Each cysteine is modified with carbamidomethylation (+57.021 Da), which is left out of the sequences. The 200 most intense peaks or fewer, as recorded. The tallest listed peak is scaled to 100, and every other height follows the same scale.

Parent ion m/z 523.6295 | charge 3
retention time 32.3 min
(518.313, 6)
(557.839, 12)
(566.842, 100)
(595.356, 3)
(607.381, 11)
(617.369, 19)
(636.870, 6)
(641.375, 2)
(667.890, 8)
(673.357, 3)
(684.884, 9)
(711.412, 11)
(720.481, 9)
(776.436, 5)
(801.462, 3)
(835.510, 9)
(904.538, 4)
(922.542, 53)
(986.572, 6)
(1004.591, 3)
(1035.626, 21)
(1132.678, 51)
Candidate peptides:
1. FSTTPLSDIFKGKK - 99%
Mods: none; Molecular formula: C73H117N17O21; Monoisotopic mass: 1567.8610 Da; Bonds covered: 8 of 13; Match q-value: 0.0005; Stretches of unproven order: I9-K14
Annotated peaks: y9²⁺ 518.313, y10-H2O²⁺ 557.839, y10²⁺ 566.842, y11²⁺ 617.369, y12²⁺ 667.890, internal PLSDIF 673.357, y13²⁺ 711.412, y6 720.481, y7 835.510, y8-H2O 904.538, y8 922.542, y9 1035.626, y10 1132.678

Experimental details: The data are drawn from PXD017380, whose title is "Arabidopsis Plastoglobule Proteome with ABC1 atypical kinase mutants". Species: Arabidopsis thaliana. Sample details: strain: Col-0; time: 2.5 weeks growth; medium: soil, 16 hour photoperiod. The digesting enzyme was trypsin. Instrument for these spectra: Q Exactive.